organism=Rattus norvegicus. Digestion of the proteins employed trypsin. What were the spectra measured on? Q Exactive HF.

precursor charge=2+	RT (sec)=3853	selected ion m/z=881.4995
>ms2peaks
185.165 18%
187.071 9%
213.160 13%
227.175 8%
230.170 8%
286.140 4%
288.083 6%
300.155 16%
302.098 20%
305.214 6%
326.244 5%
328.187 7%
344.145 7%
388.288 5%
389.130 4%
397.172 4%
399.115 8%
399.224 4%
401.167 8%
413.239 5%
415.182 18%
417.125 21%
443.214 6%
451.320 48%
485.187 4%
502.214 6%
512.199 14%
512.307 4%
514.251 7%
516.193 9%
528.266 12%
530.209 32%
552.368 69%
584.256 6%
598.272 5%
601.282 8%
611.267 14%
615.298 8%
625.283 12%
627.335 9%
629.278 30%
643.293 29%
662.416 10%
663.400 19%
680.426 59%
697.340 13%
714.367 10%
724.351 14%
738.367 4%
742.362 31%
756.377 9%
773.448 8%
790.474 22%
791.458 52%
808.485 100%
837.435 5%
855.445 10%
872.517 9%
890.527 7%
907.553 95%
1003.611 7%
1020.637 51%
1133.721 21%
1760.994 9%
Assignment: VLDDGELLVQQTK(+304.21) (99%)
Chemical formula: C71[13C]7H133N17[15N]2O26
Error: -0.0 ppm
Backbone bonds with an ion: 10 of 12
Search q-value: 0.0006
Protein: Vesicle-fusing ATPase (Nsf, Q9QUL6)
Position in protein: 517-529
Order not shown by the fragments: V1-L2, G5-E6
Ions assigned: 185.17 a2 | 187.07 GE internal | 213.16 b2 | 227.18 LL internal | 288.08 DDG internal | 300.16 GEL internal | 302.10 DGE internal | 305.21 whole tag | 326.24 LLV internal | 328.19 b3 | 344.15 LDD internal | 401.17 LDDG internal | 413.24 GELL internal | 415.18 DGEL internal | 417.13 DDGE internal | 443.21 b4 | 451.32 y1 | 552.37 y2 | 601.28 a6 | 611.27 b6-H2O | 629.28 b6 | 662.42 y3-H2O | 663.40 y3-NH3 | 680.43 y3 | 714.37 a7 | 724.35 b7-H2O | 742.36 b7 | 790.47 y4-H2O | 791.46 y4-NH3 | 808.49 y4 | 837.44 b8-H2O | 855.45 b8 | 890.53 y5-NH3 | 907.55 y5 | 1003.61 y6-NH3 | 1020.64 y6 | 1133.72 y7